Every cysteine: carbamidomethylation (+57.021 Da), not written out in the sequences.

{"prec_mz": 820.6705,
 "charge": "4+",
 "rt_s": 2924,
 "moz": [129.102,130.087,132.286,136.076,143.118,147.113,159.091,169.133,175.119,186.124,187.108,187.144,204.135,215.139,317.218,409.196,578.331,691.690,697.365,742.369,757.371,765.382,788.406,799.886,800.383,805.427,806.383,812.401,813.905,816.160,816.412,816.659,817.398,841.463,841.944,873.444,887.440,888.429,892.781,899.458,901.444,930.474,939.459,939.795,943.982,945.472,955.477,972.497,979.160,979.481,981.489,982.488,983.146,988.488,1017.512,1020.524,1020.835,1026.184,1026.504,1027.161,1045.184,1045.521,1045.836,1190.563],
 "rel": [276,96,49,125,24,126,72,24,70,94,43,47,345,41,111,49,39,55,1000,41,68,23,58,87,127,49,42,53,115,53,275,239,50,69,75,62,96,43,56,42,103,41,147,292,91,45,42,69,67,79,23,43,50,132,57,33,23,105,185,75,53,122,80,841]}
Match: LTSFRPAACAN[Deamidated]HRDSRLTIFEQENFLGK [medium]; LTSFRPAACANHRDSRLTIFEQ[Deamidated]ENFLGK [very low]; LTSFRPAACANHRDSRLTIFEQENFLGK via the M+1 peak [very low]
Taxon: Homo sapiens
Measured neutral mass: 3278.653 Da
Interpreted peaks (top candidate): y1-H2O = 129.102 | y1-NH3 = 130.087 | y1 = 147.113 | y2-H2O = 186.124 | y2-NH3 = 187.108 | a2 = 187.144 | y2 = 204.135 | b2 = 215.139 | y3 = 317.218 | internal N[Deamidated]HR = 409.196 | y5 = 578.331 | y17^3 = 697.365 | b13^2 = 742.369 | b14^2 = 799.886 | b14^2 iso1 = 800.383 | precursor-H2O^4 = 816.160 | precursor-NH3^4 = 816.412 | precursor-NH3^4 iso1 = 816.659 | y14^2 = 841.463 | b23^3 = 901.444 | b24^3 = 939.459 | b24^3 iso1 = 939.795 | b25^3 = 988.488 | b26^3 = 1026.184 | b27^3 = 1045.184 | b27^3 iso1 = 1045.521 | b11 = 1190.563

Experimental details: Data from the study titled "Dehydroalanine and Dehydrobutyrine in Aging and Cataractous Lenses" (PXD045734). Organism(s): Homo sapiens. Conditions of this sample: material: lens fiber cells; extract: urea-insoluble fraction; lens region: outer nucleus. Protein cleavage by trypsin. How were the spectra acquired? On Q Exactive, using HCD.